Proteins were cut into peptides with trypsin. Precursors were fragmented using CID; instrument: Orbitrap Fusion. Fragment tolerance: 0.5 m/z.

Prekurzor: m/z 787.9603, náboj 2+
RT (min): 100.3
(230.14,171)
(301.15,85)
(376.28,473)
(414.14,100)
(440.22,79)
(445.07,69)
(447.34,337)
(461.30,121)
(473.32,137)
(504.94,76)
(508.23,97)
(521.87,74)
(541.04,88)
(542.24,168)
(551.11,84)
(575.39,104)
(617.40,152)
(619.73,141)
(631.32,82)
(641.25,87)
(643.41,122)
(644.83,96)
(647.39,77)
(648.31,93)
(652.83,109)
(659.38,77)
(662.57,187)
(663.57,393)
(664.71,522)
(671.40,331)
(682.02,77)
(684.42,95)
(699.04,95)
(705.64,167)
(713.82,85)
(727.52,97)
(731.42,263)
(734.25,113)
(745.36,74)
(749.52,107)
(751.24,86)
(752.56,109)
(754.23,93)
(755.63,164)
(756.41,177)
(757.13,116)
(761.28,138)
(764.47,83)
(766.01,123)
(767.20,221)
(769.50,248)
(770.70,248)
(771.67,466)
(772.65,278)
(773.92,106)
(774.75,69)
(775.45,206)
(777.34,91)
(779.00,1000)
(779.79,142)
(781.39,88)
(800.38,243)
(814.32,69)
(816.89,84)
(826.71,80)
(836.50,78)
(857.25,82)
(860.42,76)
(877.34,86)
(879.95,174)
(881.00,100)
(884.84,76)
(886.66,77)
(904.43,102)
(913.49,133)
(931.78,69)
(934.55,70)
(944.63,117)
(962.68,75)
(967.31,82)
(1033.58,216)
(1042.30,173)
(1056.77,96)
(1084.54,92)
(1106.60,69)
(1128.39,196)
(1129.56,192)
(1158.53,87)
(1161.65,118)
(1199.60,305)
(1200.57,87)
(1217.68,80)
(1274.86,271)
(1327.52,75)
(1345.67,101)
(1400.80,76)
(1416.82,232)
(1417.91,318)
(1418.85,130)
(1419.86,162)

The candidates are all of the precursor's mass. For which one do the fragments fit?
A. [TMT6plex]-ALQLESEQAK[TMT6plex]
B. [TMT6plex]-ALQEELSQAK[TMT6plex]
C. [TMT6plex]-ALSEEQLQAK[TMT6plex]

B, peptide [TMT6plex]-ALQEELSQAK[TMT6plex].

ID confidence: 99%
Peak assignments: 301.15: b1; 376.28: y1; 447.34: y2; 542.24: b3; 575.39: y3; 643.41: a4; 671.40: b4; 775.45: y5; 779.00: precursor-H2O(2+); 800.38: b5; 886.66: y6-H2O; 904.43: y6; 913.49: b6; 1033.58: y7; 1161.65: y8; 1199.60: b9; 1200.57: b9 13C; 1274.86: y9